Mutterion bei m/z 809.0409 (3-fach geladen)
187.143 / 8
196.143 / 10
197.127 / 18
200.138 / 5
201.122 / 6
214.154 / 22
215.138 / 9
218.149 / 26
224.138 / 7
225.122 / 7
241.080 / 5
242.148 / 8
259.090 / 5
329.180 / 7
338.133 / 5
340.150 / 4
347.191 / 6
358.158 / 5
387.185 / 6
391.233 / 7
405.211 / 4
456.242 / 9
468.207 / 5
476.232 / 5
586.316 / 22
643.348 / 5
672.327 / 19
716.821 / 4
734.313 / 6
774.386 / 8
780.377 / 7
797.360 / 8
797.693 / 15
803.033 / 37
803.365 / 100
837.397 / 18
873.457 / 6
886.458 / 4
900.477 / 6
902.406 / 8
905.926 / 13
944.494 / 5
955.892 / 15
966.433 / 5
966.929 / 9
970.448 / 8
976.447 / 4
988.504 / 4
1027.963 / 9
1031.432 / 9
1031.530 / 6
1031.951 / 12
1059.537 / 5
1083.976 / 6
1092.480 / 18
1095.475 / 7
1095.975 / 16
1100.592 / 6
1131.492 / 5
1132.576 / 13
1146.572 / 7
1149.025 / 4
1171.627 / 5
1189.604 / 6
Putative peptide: QLEDEHNGLREQLEEEEEAK (0.99)
Modified residues: none | Elemental formula: C99H157N29O42 | Monoisotopic mass: 2424.1041 Da | Bonds covered: 12 of 19 | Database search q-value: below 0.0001 | Protein's organism: Sparus aurata
Annotated peaks: 200.138: y2-H2O | 201.122: y2-NH3 | 214.154: a2 | 218.149: y2 | 224.138: b2-H2O | 225.122: b2-NH3 | 241.080: internal-EE-H2O | 242.148: b2 | 259.090: internal-EE | 329.180: y3-H2O | 340.150: internal-LED-H2O | 347.191: y3 | 358.158: internal-LED | 468.207: b4-H2O | 476.232: y4 | 716.821: b12-NH3^2 | 734.313: y6 | 780.377: y13^2 | 803.033: p-H2O^3 | 803.365: p-NH3^3 | 837.397: y14^2 | 902.406: b15-NH3^2 | 905.926: y15^2 | 966.433: b16-H2O^2 | 966.929: b16-NH3^2 | 970.448: y16^2 | 976.447: y8 | 1027.963: y17^2 | 1083.976: y18-NH3^2 | 1092.480: y18^2 | 1095.475: b18-H2O^2 | 1095.975: b18-NH3^2 | 1131.492: b19-NH3^2 | 1149.025: y19^2

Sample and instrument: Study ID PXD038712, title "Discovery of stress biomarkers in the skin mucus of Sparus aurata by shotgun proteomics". Species sampled: Sparus aurata. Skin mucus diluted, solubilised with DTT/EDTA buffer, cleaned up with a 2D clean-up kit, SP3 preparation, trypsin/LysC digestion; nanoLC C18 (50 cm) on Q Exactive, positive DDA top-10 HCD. Conditions of this sample: material: skin mucus; treatment: hypoxia. Protease: trypsin. Tandem mass spectra were obtained on Q Exactive.